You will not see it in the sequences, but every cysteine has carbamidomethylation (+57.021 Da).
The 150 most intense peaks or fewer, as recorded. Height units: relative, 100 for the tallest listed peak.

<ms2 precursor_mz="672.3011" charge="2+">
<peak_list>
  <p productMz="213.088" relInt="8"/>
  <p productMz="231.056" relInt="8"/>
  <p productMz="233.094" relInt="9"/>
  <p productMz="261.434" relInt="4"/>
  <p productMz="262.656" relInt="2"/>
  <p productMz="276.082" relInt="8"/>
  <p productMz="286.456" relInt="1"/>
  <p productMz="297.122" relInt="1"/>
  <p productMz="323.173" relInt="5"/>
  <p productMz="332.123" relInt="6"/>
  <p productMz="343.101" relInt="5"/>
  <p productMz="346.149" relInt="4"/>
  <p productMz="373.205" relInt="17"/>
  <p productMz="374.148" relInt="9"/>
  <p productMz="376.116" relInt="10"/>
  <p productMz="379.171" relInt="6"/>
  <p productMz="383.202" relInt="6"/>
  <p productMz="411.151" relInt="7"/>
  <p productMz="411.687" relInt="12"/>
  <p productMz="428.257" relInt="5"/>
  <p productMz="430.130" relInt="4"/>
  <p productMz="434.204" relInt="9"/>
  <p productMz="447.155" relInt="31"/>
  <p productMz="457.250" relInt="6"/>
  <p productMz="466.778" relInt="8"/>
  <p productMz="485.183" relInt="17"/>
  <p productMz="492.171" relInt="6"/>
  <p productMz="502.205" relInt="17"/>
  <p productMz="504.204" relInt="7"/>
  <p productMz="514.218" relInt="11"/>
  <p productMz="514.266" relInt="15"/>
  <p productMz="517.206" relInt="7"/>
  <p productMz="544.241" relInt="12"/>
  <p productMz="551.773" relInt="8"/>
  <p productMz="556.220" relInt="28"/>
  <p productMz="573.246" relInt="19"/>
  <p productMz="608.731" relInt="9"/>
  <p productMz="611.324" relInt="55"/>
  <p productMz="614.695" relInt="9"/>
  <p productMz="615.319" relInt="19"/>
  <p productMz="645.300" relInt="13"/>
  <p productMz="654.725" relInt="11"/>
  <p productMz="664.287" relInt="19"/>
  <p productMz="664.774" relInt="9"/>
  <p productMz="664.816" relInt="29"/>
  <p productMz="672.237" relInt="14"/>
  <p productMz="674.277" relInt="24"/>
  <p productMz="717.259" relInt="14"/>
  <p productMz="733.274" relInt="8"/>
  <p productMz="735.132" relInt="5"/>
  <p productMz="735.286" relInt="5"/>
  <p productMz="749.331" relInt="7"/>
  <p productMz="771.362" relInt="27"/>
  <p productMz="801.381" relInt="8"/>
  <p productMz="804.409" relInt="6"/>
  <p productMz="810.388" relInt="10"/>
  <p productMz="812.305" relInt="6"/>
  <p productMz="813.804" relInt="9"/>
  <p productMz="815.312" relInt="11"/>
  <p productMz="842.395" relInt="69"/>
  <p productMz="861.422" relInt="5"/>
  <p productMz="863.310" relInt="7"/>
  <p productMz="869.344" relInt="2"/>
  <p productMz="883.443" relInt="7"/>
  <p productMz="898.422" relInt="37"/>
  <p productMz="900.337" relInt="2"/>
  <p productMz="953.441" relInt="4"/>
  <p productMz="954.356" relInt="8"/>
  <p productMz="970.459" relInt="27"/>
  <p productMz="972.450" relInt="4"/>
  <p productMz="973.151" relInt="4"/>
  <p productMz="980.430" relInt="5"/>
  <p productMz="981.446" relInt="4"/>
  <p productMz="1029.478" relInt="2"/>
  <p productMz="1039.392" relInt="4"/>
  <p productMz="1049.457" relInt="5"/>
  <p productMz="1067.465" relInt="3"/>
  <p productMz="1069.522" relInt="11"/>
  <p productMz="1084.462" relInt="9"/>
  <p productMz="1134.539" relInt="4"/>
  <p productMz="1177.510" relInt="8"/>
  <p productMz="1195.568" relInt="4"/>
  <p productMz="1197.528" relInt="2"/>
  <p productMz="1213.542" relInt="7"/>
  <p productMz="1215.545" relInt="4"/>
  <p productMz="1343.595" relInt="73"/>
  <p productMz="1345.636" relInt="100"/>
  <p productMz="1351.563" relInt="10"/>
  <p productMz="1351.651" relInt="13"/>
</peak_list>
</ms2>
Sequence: CNVQACPGGPQR
Probability correct: 0.99
Modifications: only the fixed ones; Molecular formula: C52H86N20O18S2; Share of listed intensity explained: 36%; Protein match: Hemicentin-1 (HMCN1, Q96RW7); Order not fixed by the main ion series: C1-N2, G9-R12
Peaks accounted for: 457.250 [y4], 514.266 [y5], 611.324 [y6], 771.362 [y7], 842.395 [y8], 970.459 [y9], 1069.522 [y10], 374.148 [b3], 502.205 [b4], 573.246 [b5], 733.274 [b6], 383.202 [y3-NH3], 953.441 [y9-NH3], 485.183 [b4-NH3], 556.220 [b5-NH3], 812.305 [b7-H2O], 869.344 [b8-H2O], 346.149 [a3], 1343.595 [precursor]

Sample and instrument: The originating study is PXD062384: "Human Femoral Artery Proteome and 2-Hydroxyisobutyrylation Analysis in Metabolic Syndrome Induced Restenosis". organism=Homo sapiens. The enzyme used for digestion was trypsin. The peptides were measured on timsTOF Pro. Charge deconvolution was applied to those fragments whose charge was readable.